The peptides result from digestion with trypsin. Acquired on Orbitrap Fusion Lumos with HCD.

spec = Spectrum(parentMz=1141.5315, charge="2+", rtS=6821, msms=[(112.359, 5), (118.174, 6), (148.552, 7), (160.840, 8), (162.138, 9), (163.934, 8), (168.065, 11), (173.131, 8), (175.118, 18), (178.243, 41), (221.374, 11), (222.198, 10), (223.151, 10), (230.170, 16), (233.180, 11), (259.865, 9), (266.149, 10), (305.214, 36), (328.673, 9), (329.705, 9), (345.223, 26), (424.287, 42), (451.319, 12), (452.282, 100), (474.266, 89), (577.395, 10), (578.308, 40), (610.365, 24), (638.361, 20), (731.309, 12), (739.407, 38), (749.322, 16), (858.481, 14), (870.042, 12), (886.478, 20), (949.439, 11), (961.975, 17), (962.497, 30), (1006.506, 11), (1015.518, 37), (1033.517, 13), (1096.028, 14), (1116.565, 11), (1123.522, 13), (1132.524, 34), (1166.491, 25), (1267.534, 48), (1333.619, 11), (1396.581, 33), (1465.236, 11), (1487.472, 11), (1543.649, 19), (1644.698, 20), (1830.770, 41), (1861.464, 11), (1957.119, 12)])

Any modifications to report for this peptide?
Yes (a TMTpro tag on the N-terminus, carbamidomethylation on C8 and carbamidomethylation on C11).

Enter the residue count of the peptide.
A total of 16 residues.

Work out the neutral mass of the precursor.
Using (m/z − 1.00728) × 2, the mass is 2281.048 Da.

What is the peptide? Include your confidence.
(tmtpro)-FWTFETGC(cam)TVC(cam)DEGLR (confidence 99%)

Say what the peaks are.
175.12 (y1), 305.21 (cleaved tag), 345.22 (y3), 424.29 (a1), 452.28 (b1), 474.27 (y4), 610.37 (a2), 638.36 (b2), 731.31 (y6-18), 739.41 (b3), 749.32 (y6), 858.48 (a4), 886.48 (b4), 949.44 (y8), 1015.52 (b5), 1116.57 (b6), 1132.52 (precursor-18^2), 1166.49 (y10), 1267.53 (y11), 1333.62 (b8), 1396.58 (y12), 1543.65 (y13), 1644.70 (y14), 1830.77 (y15)

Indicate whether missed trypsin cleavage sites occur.
None.